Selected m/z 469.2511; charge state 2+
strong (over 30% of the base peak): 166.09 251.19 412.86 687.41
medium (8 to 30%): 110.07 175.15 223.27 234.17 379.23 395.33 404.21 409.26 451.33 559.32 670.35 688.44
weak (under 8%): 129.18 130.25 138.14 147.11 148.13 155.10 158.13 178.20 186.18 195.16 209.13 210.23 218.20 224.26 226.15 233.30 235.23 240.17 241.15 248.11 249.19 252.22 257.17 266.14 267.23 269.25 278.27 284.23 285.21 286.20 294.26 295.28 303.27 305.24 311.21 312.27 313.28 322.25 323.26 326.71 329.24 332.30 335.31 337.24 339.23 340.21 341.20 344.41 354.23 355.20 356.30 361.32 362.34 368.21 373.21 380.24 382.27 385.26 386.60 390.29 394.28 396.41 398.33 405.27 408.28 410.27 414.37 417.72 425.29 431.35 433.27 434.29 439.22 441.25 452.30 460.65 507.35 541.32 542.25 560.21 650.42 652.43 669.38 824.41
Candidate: IHQQQQR [99%]
Calculated mass: 936.4890 Da
Precursor mass error: -1.4 ppm
Cleavages seen: 6 of 6
Neutral mass: 936.488 Da
Residues whose order the peaks leave open: none
Assignments: 412.86 is y6++; 687.41 is y5+; 251.19 is b2+; 559.32 is y4+; 110.07 is Imm-H; 234.17 is b2-NH3+; 223.27 is a2+; 670.35 is y5-NH3+; 688.44 is y5+ iso1; 379.23 is b3+; 175.15 is y1+; 669.38 is y5-H2O+; 824.41 is y6+; 431.35 is y3+; 303.27 is y2+; 560.21 is y4+ iso1; 541.32 is y4-H2O+; 380.24 is b3+ iso1

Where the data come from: The sample: organism: Salmonella enterica serovar Typhimurium; material: cells; medium: M9CA medium with glucose. The protease used was trypsin. Which instrument? Orbitrap Fusion Lumos. Fragment tolerance: 0.5 m/z.